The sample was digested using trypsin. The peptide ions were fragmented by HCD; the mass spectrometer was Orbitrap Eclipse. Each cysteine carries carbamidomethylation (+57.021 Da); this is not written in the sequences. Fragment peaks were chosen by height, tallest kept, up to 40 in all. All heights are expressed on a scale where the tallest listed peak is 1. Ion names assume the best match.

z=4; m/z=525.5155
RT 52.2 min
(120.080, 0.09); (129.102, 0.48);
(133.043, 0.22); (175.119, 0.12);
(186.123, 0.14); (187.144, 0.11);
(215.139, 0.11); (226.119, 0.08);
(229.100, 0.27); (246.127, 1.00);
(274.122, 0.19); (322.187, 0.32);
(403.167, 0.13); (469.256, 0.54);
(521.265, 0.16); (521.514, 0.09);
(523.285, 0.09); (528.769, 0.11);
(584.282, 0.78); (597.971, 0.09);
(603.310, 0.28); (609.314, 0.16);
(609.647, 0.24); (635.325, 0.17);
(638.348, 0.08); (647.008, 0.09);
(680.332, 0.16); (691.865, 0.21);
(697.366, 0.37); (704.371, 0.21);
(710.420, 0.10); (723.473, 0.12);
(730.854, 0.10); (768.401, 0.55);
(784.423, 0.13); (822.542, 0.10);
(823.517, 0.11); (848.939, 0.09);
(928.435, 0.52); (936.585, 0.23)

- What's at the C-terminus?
  R = arginine.

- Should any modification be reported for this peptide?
  Negative.

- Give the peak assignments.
  y1 +R = 175.12 | y2 +F = 322.19 | y3 +F = 469.26 | y4 +D = 584.28 | y5 +L = 697.37 | y6 +A = 768.40 | y7 +C = 928.44 | y8^2+ +K = 528.77 | y10^2+ +VN = 635.33 | y11^2+ +L = 691.87 | y13^2+ +GK = 784.42 | y13^3+ = 523.29 | y14^2+ +E = 848.94 | y15^3+ +E = 609.31 | y16^3+ +L = 647.01 | b2 +CL = 274.12 | b3 +E = 403.17 | a1 = 133.04 | a2 = 246.13 | internal GK = 186.12 | F immonium = 120.08 | y15^3+ 13C = 609.65

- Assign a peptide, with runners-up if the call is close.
  CLEEGKLVNKCALDFFR, 99%

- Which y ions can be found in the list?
  y1, y2, y3, y4, y5, y6, y7, y8, y10, y11, y13, y14, y15 and y16.

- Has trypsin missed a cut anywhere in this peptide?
  Uncut after K6 and K10; total 2.

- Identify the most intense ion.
  The peak at m/z 246.127 belongs to a2, i.e. the first 2 residues (CL), charge 1+, minus CO.

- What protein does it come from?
  NADH dehydrogenase [ubiquinone] 1 alpha subcomplex subunit 8 (NDUFA8, P51970), residues 56 to 72.